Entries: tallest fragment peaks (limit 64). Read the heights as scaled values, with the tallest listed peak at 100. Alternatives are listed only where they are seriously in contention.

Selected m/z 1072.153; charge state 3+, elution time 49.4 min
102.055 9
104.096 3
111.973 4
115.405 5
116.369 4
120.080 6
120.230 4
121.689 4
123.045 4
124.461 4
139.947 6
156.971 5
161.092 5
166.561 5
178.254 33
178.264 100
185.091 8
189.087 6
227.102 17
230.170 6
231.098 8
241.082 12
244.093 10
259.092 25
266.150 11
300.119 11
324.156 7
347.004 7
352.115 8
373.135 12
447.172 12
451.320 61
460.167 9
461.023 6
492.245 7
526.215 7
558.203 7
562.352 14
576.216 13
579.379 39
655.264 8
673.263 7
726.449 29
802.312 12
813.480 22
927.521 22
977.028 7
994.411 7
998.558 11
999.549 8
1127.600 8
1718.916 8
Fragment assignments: {"451.320": "y1 +K(tmtpro)", "579.379": "y2 +Q", "726.449": "y3 +F", "813.480": "y4 +S", "927.521": "y5 +N", "998.558": "y6 +A", "1127.600": "y7 +E", "189.087": "b2 +TS", "447.172": "b4 +EE", "576.216": "b5 +E", "673.263": "b6 +P", "802.312": "b7 +E", "562.352": "y2-NH3", "300.119": "b3-H2O", "558.203": "b5-H2O", "161.092": "a2", "185.091": "PS internal", "227.102": "EP internal", "231.098": "EE-CO internal", "241.082": "EE-H2O internal", "244.093": "EN internal", "259.092": "EE internal", "324.156": "PEP internal", "373.135": "ENE internal", "460.167": "SENE internal", "102.055": "E immonium", "120.080": "F immonium"}
Likeliest peptide: TSEEEPEPSVSENEEVDAEEANSFQK(tmtpro) (probable, 90%)
PTMs: a TMTpro tag on K26
Monoisotopic mass: 3213.4282 Da
Explained intensity: 60%
Backbone bonds with an ion: 12 of 25
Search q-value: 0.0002
Protein: Beta-taxilin (Txlnb, Q8VBT1)
Organism: Mus musculus
Order not shown by the fragments: T1-S2, P8-E19

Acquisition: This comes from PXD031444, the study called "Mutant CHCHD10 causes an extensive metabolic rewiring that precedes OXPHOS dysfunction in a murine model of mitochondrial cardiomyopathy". Source organism: Mus musculus. Conditions of this sample: material: heart. Digested with trypsin. Precursors were fragmented using HCD; instrument: Orbitrap Fusion Lumos.